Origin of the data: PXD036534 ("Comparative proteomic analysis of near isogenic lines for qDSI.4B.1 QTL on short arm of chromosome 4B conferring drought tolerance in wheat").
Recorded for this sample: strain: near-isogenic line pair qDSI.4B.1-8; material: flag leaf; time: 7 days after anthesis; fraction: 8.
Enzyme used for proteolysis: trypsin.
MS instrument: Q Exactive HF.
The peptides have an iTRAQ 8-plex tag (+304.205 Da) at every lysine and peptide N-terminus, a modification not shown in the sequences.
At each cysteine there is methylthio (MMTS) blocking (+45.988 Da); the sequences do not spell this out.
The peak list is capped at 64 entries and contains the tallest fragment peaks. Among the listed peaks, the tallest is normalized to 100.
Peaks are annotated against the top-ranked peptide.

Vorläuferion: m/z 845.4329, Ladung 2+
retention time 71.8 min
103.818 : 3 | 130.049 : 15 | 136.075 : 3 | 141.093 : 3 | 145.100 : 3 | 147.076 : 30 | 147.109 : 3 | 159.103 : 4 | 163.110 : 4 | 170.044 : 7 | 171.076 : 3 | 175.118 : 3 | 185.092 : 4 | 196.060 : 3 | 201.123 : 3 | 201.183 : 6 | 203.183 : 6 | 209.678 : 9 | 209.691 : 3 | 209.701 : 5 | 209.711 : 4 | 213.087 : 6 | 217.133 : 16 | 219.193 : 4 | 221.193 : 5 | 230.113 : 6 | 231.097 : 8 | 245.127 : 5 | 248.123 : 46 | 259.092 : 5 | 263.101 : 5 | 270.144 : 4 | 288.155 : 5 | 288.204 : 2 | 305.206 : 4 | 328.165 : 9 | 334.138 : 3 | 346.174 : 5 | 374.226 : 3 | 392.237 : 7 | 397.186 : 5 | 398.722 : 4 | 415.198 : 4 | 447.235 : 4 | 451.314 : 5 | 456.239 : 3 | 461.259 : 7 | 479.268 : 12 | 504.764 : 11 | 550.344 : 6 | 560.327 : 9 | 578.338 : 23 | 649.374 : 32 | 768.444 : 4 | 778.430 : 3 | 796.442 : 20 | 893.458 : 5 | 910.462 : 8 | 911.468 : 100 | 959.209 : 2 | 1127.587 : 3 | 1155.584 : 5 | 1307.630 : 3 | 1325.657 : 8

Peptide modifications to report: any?
The answer is no.

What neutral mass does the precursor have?
Mass (neutral) 1688.851 Da, computed as (m/z − 1.00728) × 2.

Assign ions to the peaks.
b6 (911.468), y2 (248.123), b4 (649.374), y1 (147.076), b3 (578.338), b5 (796.442), PF-CO internal (217.133), y1-NH3 (130.049), b2 (479.268), b3-H2O (560.327), y2-NH3 (231.097), b10-H2O (1325.657), b1 (392.237), b2-H2O (461.259), y2-H2O (230.113), a3 (550.344), PF internal (245.127), FD internal (263.101), b6-H2O (893.458), b8 (1155.584), PFT internal (346.174), a5 (768.444), cleaved tag (305.206), VT internal (201.123), a8 (1127.587), AFD internal (334.138), b5-H2O (778.430)

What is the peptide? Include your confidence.
SSVAFDPFTSVTQ
Reliability: 0.99

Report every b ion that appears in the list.
b1, b2, b3, b4, b5, b6 and b8.

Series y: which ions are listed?
y1 and y2.

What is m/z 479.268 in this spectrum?
m/z 479.268 corresponds to b2, i.e. the first 2 residues (SS), charge 1+.

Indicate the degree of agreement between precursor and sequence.
m/z calculated: 845.4355. Resulting error: -3.1 ppm.